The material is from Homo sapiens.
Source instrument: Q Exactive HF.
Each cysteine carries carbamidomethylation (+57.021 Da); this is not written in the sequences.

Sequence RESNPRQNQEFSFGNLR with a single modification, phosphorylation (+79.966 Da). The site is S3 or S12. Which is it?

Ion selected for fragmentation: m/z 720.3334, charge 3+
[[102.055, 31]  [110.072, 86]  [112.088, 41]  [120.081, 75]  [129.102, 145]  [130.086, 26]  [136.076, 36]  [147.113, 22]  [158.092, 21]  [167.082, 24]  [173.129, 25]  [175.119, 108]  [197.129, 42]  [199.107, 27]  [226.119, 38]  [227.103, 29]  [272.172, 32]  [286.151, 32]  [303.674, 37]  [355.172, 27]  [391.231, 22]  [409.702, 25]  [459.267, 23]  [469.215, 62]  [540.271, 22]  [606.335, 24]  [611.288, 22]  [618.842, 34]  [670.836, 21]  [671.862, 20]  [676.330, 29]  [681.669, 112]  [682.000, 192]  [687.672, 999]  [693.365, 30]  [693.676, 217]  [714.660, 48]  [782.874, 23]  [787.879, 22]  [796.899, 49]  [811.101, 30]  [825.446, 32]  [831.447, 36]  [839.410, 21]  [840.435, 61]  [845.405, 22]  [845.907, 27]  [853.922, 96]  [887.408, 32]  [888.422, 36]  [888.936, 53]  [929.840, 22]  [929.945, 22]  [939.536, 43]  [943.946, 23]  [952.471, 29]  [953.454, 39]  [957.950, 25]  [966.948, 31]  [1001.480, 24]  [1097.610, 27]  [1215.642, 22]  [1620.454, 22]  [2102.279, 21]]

On the basis of y13²⁺ at 796.899, y7 at 840.435 and y14²⁺ at 853.922, the site that fits is S3, not S12. The modification is located at S3, i.e. RES(ph)NPRQNQEFSFGNLR.

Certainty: firm, 99%
Fragment assignments:
mz,ion
102.06,imm. E
112.09,imm. R-NH3
120.08,imm. F
158.09,y1-NH3
175.12,y1
286.15,b2
303.67,y5²⁺
355.17,b3-H3PO4
459.27,y4
469.22,b4-H3PO4
540.27,y9-H2O²⁺
606.34,y5
611.29,b10-H3PO4²⁺
687.67,p-H3PO4³⁺
693.37,y6
714.66,p-NH3³⁺
796.90,y13²⁺
840.44,y7
845.41,y14-NH3²⁺
845.91,y14-NH3²⁺ iso1
853.92,y14²⁺
887.41,b15-H3PO4²⁺
943.95,b16-H3PO4²⁺